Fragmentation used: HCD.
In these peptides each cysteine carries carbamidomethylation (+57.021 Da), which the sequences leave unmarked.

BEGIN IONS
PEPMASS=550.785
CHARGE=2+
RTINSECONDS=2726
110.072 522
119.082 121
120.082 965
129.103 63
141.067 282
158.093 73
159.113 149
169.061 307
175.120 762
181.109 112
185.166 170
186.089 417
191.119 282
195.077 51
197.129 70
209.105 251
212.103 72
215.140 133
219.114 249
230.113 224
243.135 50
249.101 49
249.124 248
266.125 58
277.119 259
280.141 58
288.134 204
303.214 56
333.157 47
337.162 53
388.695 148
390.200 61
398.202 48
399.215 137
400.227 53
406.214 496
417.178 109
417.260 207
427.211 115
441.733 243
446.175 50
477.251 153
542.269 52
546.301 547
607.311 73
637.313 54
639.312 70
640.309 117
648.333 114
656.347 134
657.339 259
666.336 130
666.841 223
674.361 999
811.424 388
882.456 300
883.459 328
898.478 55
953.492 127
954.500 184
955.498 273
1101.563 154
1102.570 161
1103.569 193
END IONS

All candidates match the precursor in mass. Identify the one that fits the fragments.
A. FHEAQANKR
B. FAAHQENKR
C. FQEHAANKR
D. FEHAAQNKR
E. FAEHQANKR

Answer: B (FAAHQENKR). How many b and y ions does each candidate match? 5 for A, 13 for B, 5 for C, 6 for D and 8 for E.

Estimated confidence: 99%
Explained peaks: 175.12 [y1+], 303.21 [y2+], 417.26 [y3+], 546.30 [y4+], 674.36 [y5+], 811.42 [y6+], 406.21 [y6++], 882.46 [y7+], 441.73 [y7++], 953.49 [y8+], 477.25 [y8++], 219.11 [b2+], 427.21 [b4+], 158.09 [y1-NH3+], 656.35 [y5-H2O+], 657.34 [y5-NH3+], 191.12 [a2+], 399.22 [a4+], 542.27 [prec-NH3++], 181.11 [internal AH-CO], 209.11 [internal AH], 266.13 [internal HQ], 280.14 [internal AAH], 337.16 [internal AHQ], 110.07 [imm H], 120.08 [imm F], 883.46 [y7+ isotope]